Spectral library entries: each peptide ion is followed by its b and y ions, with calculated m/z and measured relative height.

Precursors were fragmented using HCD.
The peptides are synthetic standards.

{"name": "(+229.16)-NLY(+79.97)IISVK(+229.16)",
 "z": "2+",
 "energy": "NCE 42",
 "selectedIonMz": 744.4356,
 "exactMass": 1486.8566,
 "peaks": {"344.21": [100.0, "b1"],"376.28": [87.0, "y1"],"457.30": [58.0, "b2"],"475.34": [33.0, "y2"],"562.38": [69.0, "y3"],"675.46": [40.0, "y4"],"700.33": [73.0, "b3"],"788.54": [21.0, "y5"],"813.41": [37.0, "b4"],"926.49": [18.0, "b5"],"1013.53": [6.0, "b6"],"1031.57": [7.0, "y6"],"1144.66": [5.0, "y7"]}}

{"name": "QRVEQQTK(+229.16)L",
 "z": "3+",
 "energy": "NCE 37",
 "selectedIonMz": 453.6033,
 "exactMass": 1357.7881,
 "peaks": {"132.10": [24.0, "y1"],"285.17": [27.0, "b2"],"321.17": [10.0, "b5^2+"],"423.77": [10.0, "y5^2+"],"489.36": [100.0, "y2"],"513.28": [94.0, "b4"],"590.41": [55.0, "y3"],"614.35": [11.0, "b8^2+"],"641.34": [56.0, "b5"],"769.40": [15.0, "b6"]}}

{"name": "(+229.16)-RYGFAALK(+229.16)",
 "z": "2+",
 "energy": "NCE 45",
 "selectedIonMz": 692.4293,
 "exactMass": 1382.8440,
 "peaks": {"376.28": [100.0, "y1"],"386.27": [82.0, "b1"],"489.36": [40.0, "y2"],"549.33": [8.0, "b2"],"560.40": [33.0, "y3"],"606.36": [11.0, "b3"],"631.43": [24.0, "y4"],"753.42": [14.0, "b4"],"778.50": [8.0, "y5"],"824.46": [21.0, "b5"],"835.52": [24.0, "y6"],"895.50": [24.0, "b6"],"998.59": [31.0, "y7"],"1008.58": [19.0, "b7"]}}

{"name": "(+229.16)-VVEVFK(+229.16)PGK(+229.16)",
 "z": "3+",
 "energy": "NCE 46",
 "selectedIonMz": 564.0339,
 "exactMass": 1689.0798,
 "peaks": {"329.24": [45.0, "b1"],"376.28": [20.0, "y1"],"428.31": [23.0, "b2"],"433.30": [12.0, "y2"],"444.31": [4.0, "y4^2+"],"517.84": [3.0, "y5^2+"],"530.35": [100.0, "y3"],"557.35": [62.0, "b3"],"567.38": [7.0, "y6^2+"],"580.88": [3.0, "b6^2+"],"631.90": [2.0, "y7^2+"],"656.42": [26.0, "b4"],"681.43": [2.0, "y8^2+"],"803.49": [13.0, "b5"],"887.61": [4.0, "y4"],"1034.68": [2.0, "y5"],"1133.74": [2.0, "y6"]}}

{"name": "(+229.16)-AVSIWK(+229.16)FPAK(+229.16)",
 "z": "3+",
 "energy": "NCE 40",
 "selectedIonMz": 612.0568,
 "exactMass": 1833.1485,
 "peaks": {"272.69": [4.0, "y3^2+"],"301.21": [56.0, "b1"],"346.22": [1.0, "y4^2+"],"376.28": [40.0, "y1"],"400.28": [35.0, "b2"],"447.31": [12.0, "y2"],"487.31": [39.0, "b3"],"524.85": [11.0, "y5^2+"],"544.37": [100.0, "y3"],"572.37": [55.0, "b6^2+"],"600.39": [28.0, "b4"],"617.89": [20.0, "y6^2+"],"645.90": [27.0, "b7^2+"],"674.43": [6.0, "y7^2+"],"691.43": [40.0, "y4"],"694.43": [1.0, "b8^2+"],"717.95": [13.0, "y8^2+"],"729.95": [4.0, "b9^2+"],"767.48": [10.0, "y9^2+"],"786.47": [9.0, "b5"],"1048.69": [3.0, "y5"],"1143.73": [2.0, "b6"],"1234.77": [2.0, "y6"]}}

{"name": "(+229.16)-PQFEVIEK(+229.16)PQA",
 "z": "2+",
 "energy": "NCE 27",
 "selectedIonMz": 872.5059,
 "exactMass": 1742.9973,
 "peaks": {"315.17": [16.0, "y3"],"455.28": [10.0, "b2"],"602.35": [8.0, "b3"],"672.42": [24.0, "y4"],"715.43": [100.0, "b8^2+"],"731.39": [14.0, "b4"],"763.95": [2.0, "b9^2+"],"801.47": [14.0, "y5"],"827.98": [30.0, "b10^2+"],"830.46": [13.0, "b5"],"914.55": [12.0, "y6"],"943.55": [11.0, "b6"],"1013.62": [8.0, "y7"],"1072.59": [15.0, "b7"],"1142.66": [5.0, "y8"],"1289.73": [4.0, "y9"],"1429.85": [9.0, "b8"]}}

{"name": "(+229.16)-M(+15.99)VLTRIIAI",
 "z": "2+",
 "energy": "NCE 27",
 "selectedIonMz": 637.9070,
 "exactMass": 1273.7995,
 "peaks": {"132.10": [4.0, "y1"],"203.14": [26.0, "y2"],"316.22": [8.0, "y3"],"377.21": [30.0, "b1"],"423.76": [34.0, "b5^2+"],"476.27": [12.0, "b2"],"480.30": [16.0, "b6^2+"],"536.84": [90.0, "b7^2+"],"572.36": [100.0, "b8^2+"],"585.41": [16.0, "y5"],"589.36": [14.0, "b3"],"686.46": [8.0, "y6"],"690.41": [6.0, "b4"],"799.54": [14.0, "y7"],"898.61": [22.0, "y8"]}}

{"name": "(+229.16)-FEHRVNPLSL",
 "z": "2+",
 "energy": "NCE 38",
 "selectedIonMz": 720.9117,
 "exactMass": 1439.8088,
 "peaks": {"110.07": [17.7, "Imm-H"],"132.10": [11.8, "y1"],"219.13": [19.6, "y2"],"332.22": [5.9, "y3"],"377.24": [37.3, "b1"],"429.27": [27.4, "y4"],"449.76": [13.7, "b5^2+"],"506.28": [80.4, "b2"],"506.78": [100.0, "b6^2+"],"555.31": [94.1, "b7^2+"],"611.85": [86.3, "b8^2+"],"643.34": [23.5, "b3"],"655.36": [74.5, "b9^2+"],"798.48": [15.7, "y7"],"799.44": [17.7, "b4"],"898.51": [9.8, "b5"],"935.54": [76.5, "y8"],"1012.55": [21.6, "b6"],"1064.58": [29.4, "y9"]}}

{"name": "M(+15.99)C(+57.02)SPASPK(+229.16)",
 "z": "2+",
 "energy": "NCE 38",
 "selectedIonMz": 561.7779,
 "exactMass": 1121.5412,
 "peaks": {"308.07": [73.0, "b2"],"364.73": [11.0, "y5^2+"],"376.28": [18.0, "y1"],"395.11": [29.0, "b3"],"473.33": [100.0, "y2"],"560.36": [39.0, "y3"],"563.20": [1.0, "b5"],"631.40": [15.0, "y4"],"728.45": [89.0, "y5"],"815.48": [25.0, "y6"],"975.51": [2.0, "y7"]}}

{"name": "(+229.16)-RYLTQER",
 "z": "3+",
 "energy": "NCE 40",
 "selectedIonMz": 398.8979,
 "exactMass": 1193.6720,
 "peaks": {"175.12": [100.0, "y1"],"275.17": [9.0, "b2^2+"],"304.16": [11.0, "y2"],"331.71": [15.0, "b3^2+"],"382.24": [20.0, "b4^2+"],"432.22": [13.0, "y3"],"446.27": [11.0, "b5^2+"],"510.79": [15.0, "b6^2+"],"533.27": [32.0, "y4"],"646.35": [25.0, "y5"],"809.42": [2.0, "y6"]}}

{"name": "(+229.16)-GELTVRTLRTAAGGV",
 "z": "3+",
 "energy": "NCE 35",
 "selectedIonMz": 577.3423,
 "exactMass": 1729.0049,
 "peaks": {"118.09": [88.7, "y1"],"175.11": [100.0, "y2"],"232.13": [39.6, "y3"],"287.19": [7.6, "b1"],"303.17": [17.0, "y4"],"416.23": [86.8, "b2"],"443.27": [56.6, "b6^2+"],"475.25": [5.7, "y6"],"493.80": [13.2, "b7^2+"],"501.30": [11.3, "y10^2+"],"529.32": [79.2, "b3"],"550.34": [15.1, "b8^2+"],"550.83": [22.6, "y11^2+"],"601.35": [13.2, "y12^2+"],"630.37": [67.9, "b4"],"631.35": [28.3, "y7"],"657.90": [94.3, "y13^2+"],"729.43": [26.4, "b5"],"744.44": [24.5, "y8"],"778.46": [22.6, "b13^2+"],"845.48": [54.7, "y9"]}}

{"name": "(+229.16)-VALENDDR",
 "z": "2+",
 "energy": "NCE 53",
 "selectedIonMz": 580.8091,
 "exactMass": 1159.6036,
 "peaks": {"175.12": [100.0, "y1"],"290.15": [65.0, "y2"],"329.24": [47.0, "b1"],"400.28": [55.0, "b2"],"405.17": [2.0, "y3"],"513.36": [15.0, "b3"],"519.22": [3.0, "y4"],"642.40": [5.0, "b4"],"832.38": [1.0, "y7"]}}

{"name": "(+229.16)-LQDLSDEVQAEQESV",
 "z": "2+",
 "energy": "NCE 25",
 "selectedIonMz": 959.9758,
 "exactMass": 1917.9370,
 "peaks": {"118.09": [4.2, "y1"],"205.12": [12.5, "y2"],"334.16": [13.5, "y3"],"343.25": [5.2, "b1"],"462.22": [30.2, "y4"],"471.31": [4.2, "b2"],"586.34": [10.4, "b3"],"591.26": [9.4, "y5"],"662.30": [10.4, "y6"],"699.42": [22.9, "b4"],"786.46": [15.6, "b5"],"790.36": [14.6, "y7"],"889.43": [4.2, "y8"],"901.48": [27.1, "b6"],"1030.53": [62.5, "b7"],"1129.59": [100.0, "b8"],"1257.65": [91.7, "b9"],"1328.69": [65.6, "b10"],"1457.73": [66.7, "b11"],"1585.79": [10.4, "b12"]}}

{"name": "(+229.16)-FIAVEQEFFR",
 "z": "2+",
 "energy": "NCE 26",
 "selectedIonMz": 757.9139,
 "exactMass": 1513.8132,
 "peaks": {"175.12": [51.0, "y1"],"322.19": [8.0, "y2"],"377.24": [100.0, "b1"],"469.26": [55.0, "y3"],"490.32": [72.0, "b2"],"561.36": [41.0, "b3"],"598.30": [6.0, "y4"],"660.43": [47.0, "b4"],"726.36": [58.0, "y5"],"789.47": [57.0, "b5"],"855.40": [21.0, "y6"],"917.53": [13.0, "b6"],"954.47": [21.0, "y7"],"1025.51": [51.0, "y8"],"1046.57": [42.0, "b7"],"1138.59": [50.0, "y9"],"1193.64": [18.0, "b8"],"1340.71": [13.0, "b9"]}}